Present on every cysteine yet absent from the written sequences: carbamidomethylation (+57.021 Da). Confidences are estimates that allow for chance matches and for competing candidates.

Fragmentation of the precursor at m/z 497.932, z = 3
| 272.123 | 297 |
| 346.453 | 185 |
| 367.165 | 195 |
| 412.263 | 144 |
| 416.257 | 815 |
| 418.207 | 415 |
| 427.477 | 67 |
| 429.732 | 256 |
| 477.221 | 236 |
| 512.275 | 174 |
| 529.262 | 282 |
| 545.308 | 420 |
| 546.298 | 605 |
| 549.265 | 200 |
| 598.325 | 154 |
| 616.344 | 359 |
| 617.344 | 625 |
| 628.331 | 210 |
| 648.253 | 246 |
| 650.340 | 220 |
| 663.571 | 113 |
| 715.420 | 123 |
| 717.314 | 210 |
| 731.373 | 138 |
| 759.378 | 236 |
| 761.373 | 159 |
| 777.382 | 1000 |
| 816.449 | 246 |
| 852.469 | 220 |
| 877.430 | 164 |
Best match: GDKDIFTVAEALGR, probability 0.90
Modified residues: none
Calculated monoisotopic mass: 1490.7729 Da
Intensity explained: 48%
Precursor neutral mass: 1490.774 Da
Order not shown by the fragments: G1-I5, A11-R14
Assignments: 272.123 int AEA, 416.257 y4, 529.262 b5, 545.308 y5, 598.325 y6-H2O, 616.344 y6, 650.340 b13-H2O++, 715.420 y7, 759.378 b7-H2O, 777.382 b7, 816.449 y8

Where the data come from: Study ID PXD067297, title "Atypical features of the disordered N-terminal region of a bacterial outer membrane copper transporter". Taxonomy: Caulobacter vibrioides NA1000. Digestion protease: trypsin. For these measurements the instrument was timsTOF Pro.